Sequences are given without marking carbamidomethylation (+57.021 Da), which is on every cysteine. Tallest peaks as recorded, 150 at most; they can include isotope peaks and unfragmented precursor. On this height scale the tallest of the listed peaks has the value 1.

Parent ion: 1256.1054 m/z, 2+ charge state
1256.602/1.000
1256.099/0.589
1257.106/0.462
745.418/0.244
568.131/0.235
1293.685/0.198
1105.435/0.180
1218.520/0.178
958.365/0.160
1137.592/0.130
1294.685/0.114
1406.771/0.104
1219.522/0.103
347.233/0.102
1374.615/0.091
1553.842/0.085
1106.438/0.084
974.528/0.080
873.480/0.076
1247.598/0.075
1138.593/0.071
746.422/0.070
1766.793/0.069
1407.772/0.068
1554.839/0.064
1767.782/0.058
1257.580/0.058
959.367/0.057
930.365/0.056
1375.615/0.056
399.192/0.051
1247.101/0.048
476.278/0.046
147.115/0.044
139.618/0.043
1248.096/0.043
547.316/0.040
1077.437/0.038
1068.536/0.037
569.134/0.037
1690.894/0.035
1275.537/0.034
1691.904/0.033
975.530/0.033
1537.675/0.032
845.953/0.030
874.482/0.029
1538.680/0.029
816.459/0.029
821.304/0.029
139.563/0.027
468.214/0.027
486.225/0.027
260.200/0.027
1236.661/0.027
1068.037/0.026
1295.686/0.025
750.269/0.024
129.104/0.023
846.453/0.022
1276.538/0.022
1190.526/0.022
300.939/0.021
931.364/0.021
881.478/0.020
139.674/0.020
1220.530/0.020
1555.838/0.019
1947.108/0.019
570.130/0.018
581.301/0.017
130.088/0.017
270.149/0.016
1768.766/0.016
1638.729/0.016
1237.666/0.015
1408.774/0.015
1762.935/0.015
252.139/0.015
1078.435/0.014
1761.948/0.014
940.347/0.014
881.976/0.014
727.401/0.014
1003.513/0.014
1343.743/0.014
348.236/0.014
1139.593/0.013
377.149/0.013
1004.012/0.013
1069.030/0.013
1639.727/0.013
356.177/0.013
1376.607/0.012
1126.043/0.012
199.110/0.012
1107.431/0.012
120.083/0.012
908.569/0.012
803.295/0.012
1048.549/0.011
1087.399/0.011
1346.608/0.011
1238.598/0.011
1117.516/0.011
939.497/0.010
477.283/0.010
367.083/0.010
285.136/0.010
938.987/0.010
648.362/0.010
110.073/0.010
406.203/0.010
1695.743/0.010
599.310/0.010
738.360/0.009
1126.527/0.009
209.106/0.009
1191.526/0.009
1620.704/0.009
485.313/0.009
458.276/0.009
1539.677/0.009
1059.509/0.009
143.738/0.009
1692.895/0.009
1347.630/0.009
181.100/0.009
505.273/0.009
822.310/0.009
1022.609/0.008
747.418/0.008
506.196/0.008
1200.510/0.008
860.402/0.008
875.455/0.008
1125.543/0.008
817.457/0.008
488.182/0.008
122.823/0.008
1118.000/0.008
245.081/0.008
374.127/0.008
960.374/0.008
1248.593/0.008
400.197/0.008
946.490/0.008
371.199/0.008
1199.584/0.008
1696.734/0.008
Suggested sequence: GGFDEEDAHFIGVYTGAPTAESIK
Conf.: very high, 99%
Mods: none | Error: +14.4 ppm | Intensity explained: 88% | Cleavages seen: 21 of 23 | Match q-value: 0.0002 | Species: Carnobacterium maltaromaticum | Measured neutral mass: 2510.196 Da
Fragment ions:
precursor++ isotope 1256.602
precursor++ 1256.099
precursor++ 2nd isotope 1257.106
y7 745.418
y13 1293.685
b10 1105.435
b11 1218.520
b9 958.365
y11 1137.592
y13 isotope 1294.685
y14 1406.771
b11 isotope 1219.522
y3 347.233
b13 1374.615
y15 1553.842
b10 isotope 1106.438
y10 974.528
y9 873.480
precursor-H2O++ isotope 1247.598
y11 isotope 1138.593
y7 isotope 746.422
b17 1766.793
y14 isotope 1407.772
y15 isotope 1554.839
b17 isotope 1767.782
b9 isotope 959.367
a9 930.365
b13 isotope 1375.615
internal PTAE 399.192
precursor-H2O++ 1247.101
y4 476.278
y1 147.115
precursor-H2O++ 2nd isotope 1248.096
y5 547.316
a10 1077.437
y20++ isotope 1068.536
y16 1690.894
b12 1275.537
y16 isotope 1691.904
y10 isotope 975.530
b14 1537.675
y16++ 845.953
y9 isotope 874.482
b14 isotope 1538.680
y8 816.459
b8 821.304
internal PTAES 486.225
y2 260.200
y12 1236.661
y20++ 1068.037
y13 2nd isotope 1295.686
b7 750.269
y1-H2O 129.104
y16++ isotope 846.453
b12 isotope 1276.538
a11 1190.526
a9 isotope 931.364
y17++ 881.478
b11 2nd isotope 1220.530
y15 2nd isotope 1555.838
y1-NH3 130.088
internal APT 270.149
b15 1638.729
y12 isotope 1237.666
y14 2nd isotope 1408.774
internal APT-H2O 252.139
a10 isotope 1078.435
y17 1761.948
b9-H2O 940.347
y17++ isotope 881.976
y7-H2O 727.401
y19++ 1003.513
y3 isotope 348.236
y11 2nd isotope 1139.593
b4 377.149
y19++ isotope 1004.012
y20++ 2nd isotope 1069.030
b15 isotope 1639.727
internal AHF 356.177
b13 2nd isotope 1376.607
y21++ isotope 1126.043
internal PT 199.110
immonium F 120.083
b8-H2O 803.295
y4 isotope 477.283
internal HF 285.136
y18++ 938.987
y6 648.362
immonium H 110.073
b16 1695.743
internal PTAESI 599.310
internal AH 209.106
a11 isotope 1191.526
b15-H2O 1620.704
b14 2nd isotope 1539.677
y20-NH3++ 1059.509
y16 2nd isotope 1692.895
internal PT-H2O 181.100
b8 isotope 822.310
b5 506.196
b11-H2O 1200.510
y21++ 1125.543
y8 isotope 817.457
b5-H2O 488.182
internal DE 245.081
internal DEE 374.127
b9 2nd isotope 960.374
precursor-H2O++ 3rd isotope 1248.593
internal PTAE isotope 400.197
b16 isotope 1696.734

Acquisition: Sample details: material: bacterial cells; medium: meat simulation medium; time: exponential growth phase. Proteolysis was carried out with trypsin. Instrument: Q Exactive HF-X, HCD.